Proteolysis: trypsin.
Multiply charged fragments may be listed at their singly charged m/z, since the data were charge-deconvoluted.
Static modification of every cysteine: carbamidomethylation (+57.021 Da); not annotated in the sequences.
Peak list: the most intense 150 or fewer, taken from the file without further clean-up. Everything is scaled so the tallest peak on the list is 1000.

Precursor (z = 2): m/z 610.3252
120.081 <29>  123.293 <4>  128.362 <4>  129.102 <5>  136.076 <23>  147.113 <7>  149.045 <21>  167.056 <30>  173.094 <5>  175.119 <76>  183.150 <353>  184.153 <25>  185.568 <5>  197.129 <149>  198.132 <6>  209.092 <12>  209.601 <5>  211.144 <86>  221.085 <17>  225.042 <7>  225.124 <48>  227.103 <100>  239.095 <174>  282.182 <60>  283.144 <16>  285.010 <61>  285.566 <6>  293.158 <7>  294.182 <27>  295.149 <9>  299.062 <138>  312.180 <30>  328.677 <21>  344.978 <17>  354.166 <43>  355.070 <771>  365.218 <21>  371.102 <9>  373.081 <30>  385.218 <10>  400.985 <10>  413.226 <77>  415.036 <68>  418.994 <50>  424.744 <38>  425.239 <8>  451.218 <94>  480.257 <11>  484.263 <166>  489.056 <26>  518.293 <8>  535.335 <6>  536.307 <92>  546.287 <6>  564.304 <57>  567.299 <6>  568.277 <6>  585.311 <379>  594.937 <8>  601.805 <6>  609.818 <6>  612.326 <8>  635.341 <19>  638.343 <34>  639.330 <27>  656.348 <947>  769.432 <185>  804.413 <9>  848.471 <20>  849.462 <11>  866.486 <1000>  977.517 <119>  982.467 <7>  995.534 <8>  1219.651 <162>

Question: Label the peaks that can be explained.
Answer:
175.119	y1
312.180	y2
413.226	y3
484.263	y4
585.311	y5
293.158	y5++
656.348	y6
328.677	y6++
769.432	y7
385.218	y7++
866.486	y8
995.534	y9
225.124	b2
354.166	b3
451.218	b4
564.304	b5
635.341	b6
295.149	y2-NH3
567.299	y5-H2O
638.343	y6-H2O
848.471	y8-H2O
849.462	y8-NH3
424.744	y8-H2O++
977.517	y9-H2O
197.129	a2
536.307	a5
1219.651	prec
173.094	internal AT
183.150	internal PI-CO
209.092	internal EP-H2O
211.144	internal PI
227.103	internal EP
282.182	internal PIA
184.153	internal PI-CO iso1
198.132	a2 iso1

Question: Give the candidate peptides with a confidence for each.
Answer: (-17.03)-QIEPIATATHR
Est. probability: 99%
Competing matches: nothing close

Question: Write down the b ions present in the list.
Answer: b2, b3, b4, b5 and b6.

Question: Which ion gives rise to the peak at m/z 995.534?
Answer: That's y9 at m/z 995.534, in other words the last 9 residues (EPIATATHR), charge 1+.

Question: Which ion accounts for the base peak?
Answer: Peak m/z 866.486 -> y8: the last 8 residues (PIATATHR), charge 1+.